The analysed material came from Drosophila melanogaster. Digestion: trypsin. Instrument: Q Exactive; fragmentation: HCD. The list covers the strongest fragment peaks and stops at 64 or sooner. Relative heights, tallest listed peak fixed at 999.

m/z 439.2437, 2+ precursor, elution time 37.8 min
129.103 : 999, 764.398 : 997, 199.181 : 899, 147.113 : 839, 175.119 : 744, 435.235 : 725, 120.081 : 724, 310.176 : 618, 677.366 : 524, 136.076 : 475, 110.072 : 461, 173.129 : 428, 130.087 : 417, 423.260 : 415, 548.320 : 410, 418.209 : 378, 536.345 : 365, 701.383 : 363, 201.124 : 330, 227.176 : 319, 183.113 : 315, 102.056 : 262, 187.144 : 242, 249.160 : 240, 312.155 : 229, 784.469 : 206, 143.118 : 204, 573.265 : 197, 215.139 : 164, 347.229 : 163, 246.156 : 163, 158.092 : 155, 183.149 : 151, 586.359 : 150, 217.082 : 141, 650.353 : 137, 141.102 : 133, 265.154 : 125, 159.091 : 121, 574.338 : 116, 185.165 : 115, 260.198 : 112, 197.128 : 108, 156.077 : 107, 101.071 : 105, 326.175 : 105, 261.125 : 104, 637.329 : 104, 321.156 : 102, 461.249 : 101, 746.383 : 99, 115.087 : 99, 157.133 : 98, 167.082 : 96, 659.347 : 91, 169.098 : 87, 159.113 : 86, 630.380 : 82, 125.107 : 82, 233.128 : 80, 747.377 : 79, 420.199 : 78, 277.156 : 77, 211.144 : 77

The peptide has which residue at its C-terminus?
The residue is arginine (R).

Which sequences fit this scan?
LSEIPYR
Reliability: 99%

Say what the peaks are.
102.056 E immonium, 136.076 Y immonium, 158.092 y1-NH3, 173.129 a2, 175.119 y1, 183.113 b2-H2O, 201.124 b2, 312.155 b3-H2O, 321.156 y2-NH3, 418.209 y3-NH3, 435.235 y3, 548.320 y4, 659.347 y5-H2O, 677.366 y5, 746.383 y6-H2O, 764.398 y6